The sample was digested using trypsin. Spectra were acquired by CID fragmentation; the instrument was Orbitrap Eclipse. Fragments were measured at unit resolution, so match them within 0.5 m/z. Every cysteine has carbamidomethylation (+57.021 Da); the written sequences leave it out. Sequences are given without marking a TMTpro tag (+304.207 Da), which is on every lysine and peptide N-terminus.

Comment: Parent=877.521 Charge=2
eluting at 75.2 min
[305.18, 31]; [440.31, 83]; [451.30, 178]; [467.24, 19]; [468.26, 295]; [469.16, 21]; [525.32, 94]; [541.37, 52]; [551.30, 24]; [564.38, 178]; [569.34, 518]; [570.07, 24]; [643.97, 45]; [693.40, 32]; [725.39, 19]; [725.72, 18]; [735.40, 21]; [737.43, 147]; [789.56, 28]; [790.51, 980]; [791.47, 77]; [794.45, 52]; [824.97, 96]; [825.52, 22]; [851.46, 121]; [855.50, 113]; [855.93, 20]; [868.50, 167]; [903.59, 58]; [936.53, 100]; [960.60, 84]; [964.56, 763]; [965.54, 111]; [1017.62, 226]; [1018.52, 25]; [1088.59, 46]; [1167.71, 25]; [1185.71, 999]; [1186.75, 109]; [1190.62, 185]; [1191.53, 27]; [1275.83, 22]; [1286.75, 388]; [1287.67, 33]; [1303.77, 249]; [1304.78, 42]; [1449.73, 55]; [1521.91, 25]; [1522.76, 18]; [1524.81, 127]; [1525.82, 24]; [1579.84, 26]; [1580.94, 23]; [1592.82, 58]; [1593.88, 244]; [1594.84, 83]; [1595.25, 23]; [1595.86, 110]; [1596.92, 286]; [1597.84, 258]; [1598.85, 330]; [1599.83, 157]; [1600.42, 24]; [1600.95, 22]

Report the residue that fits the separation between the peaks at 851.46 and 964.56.
The match is leucine or isoleucine (L/I): gap 113.10, residue mass 113.08.

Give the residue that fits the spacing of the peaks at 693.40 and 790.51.
Observed 97.11, residue mass 97.05, matched to proline (P).

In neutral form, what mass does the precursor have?
First m/z − 1.00728, then × 2: 1753.027 Da.

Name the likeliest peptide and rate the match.
YTPAGGLPELK - very strong, 99%

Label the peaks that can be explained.
451.30 (y1), 564.38 (y2), 693.40 (y3), 790.51 (y4), 903.59 (y5), 960.60 (y6), 1017.62 (y7), 1088.59 (y8), 1185.71 (y9), 1286.75 (y10), 643.97 (y10^2), 468.26 (b1), 569.34 (b2), 737.43 (b4), 794.45 (b5), 851.46 (b6), 964.56 (b7), 1190.62 (b9), 1303.77 (b10), 1167.71 (y9-H2O), 551.30 (b2-H2O), 440.31 (a1), 541.37 (a2), 936.53 (a7), 868.50 (precursor-H2O^2), 469.16 (b1+i), 791.47 (y4+i), 965.54 (b7+i), 1018.52 (y7+i), 1186.75 (y9+i), 1191.53 (b9+i), 1287.67 (y10+i), 1304.78 (b10+i)

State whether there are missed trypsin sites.
Missed sites: 0.

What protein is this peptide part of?
Aminotransferase (KY5_4777c, A0A291QEE0), residues 85 to 95; it is shared, with other genes numbering 1.

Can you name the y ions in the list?
y1, y2, y3, y4, y5, y6, y7, y8, y9 and y10.